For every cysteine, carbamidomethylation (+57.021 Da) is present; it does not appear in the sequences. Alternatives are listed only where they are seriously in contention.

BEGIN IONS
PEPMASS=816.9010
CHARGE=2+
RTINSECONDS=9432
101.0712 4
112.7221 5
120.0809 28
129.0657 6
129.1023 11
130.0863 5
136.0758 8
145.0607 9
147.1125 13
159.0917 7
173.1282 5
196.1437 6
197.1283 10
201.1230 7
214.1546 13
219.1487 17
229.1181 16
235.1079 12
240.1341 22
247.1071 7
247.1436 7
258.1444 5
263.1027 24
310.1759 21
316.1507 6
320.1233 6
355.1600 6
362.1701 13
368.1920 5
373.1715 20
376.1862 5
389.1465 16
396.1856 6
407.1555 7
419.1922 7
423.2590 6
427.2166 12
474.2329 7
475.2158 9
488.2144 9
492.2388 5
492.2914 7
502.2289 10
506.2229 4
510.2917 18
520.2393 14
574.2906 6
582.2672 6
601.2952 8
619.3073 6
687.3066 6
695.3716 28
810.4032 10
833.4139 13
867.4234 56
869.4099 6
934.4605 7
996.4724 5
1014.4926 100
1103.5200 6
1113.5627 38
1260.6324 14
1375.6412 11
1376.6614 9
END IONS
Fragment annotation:
- 147.1125: y1 +K
- 310.1759: y2 +Y
- 423.2590: y3 +I
- 510.2917: y4 +S
- 695.3716: y6 +GQ
- 810.4032: y7 +D
- 867.4234: y8 +G
- 1014.4926: y9 +F
- 1113.5627: y10 +V
- 1260.6324: y11 +F
- 1375.6412: y12 +D
- 145.0607: b2 +GS
- 258.1444: b3 +I
- 373.1715: b4 +D
- 520.2393: b5 +F
- 619.3073: b6 +V
- 129.1023: y1-H2O
- 130.0863: y1-NH3
- 996.4724: y9-H2O
- 240.1341: b3-H2O
- 355.1600: b4-H2O
- 502.2289: b5-H2O
- 601.2952: b6-H2O
- 173.1282: int. SI-CO
- 201.1230: int. SI
- 219.1487: int. FV-CO
- 229.1181: int. ID
- 235.1079: int. DF-CO
- 247.1436: int. FV
- 263.1027: int. DF
- 316.1507: int. SID
- 320.1233: int. FGD
- 362.1701: int. DFV
- 376.1862: int. IDF
- 419.1922: int. VFGD
- 101.0712: Imm-Q
- 120.0809: Imm-F
- 136.0758: Imm-Y
Leading candidate: GSIDFVFGDGQSIYK
ID confidence: 99%
Elemental formula: C75H109N17O24; Calculated monoisotopic mass: 1631.7831 Da; Precursor error: +2.6 ppm; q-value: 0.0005

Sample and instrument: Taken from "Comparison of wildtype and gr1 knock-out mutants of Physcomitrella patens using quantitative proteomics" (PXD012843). Derived from Physcomitrium patens. Experimental condition: material: protonema; treatment: low light; mixed genotypes: wild type background (plastid roGFP2 sensor line) and gr1 knockout. Enzymatic digestion was performed using trypsin. The instrument in this experiment was Q Exactive; ions were fragmented by HCD.